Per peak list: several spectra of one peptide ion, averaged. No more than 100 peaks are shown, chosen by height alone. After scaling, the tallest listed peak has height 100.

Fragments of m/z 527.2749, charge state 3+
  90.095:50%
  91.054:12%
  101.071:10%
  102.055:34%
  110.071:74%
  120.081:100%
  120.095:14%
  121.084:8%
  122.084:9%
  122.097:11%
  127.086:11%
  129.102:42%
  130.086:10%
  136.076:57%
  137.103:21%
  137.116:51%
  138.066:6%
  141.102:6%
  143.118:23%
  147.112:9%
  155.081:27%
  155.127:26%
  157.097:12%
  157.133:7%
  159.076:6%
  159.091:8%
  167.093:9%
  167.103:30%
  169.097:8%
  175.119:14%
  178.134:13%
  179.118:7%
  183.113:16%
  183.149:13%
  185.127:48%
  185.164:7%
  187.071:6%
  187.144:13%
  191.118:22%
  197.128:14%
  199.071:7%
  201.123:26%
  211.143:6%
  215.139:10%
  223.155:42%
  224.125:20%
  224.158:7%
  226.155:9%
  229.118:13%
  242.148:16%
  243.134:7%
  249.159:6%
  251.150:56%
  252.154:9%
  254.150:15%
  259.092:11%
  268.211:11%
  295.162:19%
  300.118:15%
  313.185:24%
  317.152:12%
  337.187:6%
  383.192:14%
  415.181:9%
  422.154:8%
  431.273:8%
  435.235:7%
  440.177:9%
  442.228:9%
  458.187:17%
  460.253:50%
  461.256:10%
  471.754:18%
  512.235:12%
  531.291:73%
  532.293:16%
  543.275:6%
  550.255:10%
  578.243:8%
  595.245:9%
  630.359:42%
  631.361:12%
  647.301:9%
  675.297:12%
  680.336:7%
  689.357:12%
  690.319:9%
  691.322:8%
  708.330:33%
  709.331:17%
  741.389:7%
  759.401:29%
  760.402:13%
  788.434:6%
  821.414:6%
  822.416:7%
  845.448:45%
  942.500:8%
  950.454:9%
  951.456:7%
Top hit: HLPSDTGIEVAFAGR[Label:13C(6)15N(4)]
Confidence in the match: confident, 99%
Other candidates: -
Modified residues: a heavy SILAC label on R15; Backbone bonds with an ion: 10 of 14; Protein: Probable GTP-binding protein EngB (engB, P0A6P7); Protein positions: 20-34; Residues whose order the peaks leave open: H1-L2, P3-S4, D5-G7
Explained peaks: 120.081 immonium F, 110.071 immonium H, 531.291 y5+, 251.150 b2+, 460.253 y4+, 185.127 y1+, 630.359 y6+, 223.155 a2+, 102.055 immonium E, 708.330 b7+, 759.401 y7+, 313.185 y3+, 709.331 b7+ M+1, 458.187 internal PSDTG, 532.293 y5+ M+1, 242.148 y2+, 300.118 internal PSD, 760.402 y7+ M+1, 631.361 y6+ M+1, 157.097 y3++, 317.152 b6-H2O++, 461.256 y4+ M+1, 690.319 b7-H2O+, 252.154 b2+ M+1, 950.454 b9+, 691.322 b7-H2O+ M+1, 121.084 immonium F M+1, 680.336 a7+, 951.456 b9+ M+1, 435.235 b4+, 741.389 y7-H2O+, 224.158 a2+ M+1, 822.416 b8+ M+1, 821.414 b8+

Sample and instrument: Organism of origin: Escherichia coli. The peptide ions were fragmented by HCD.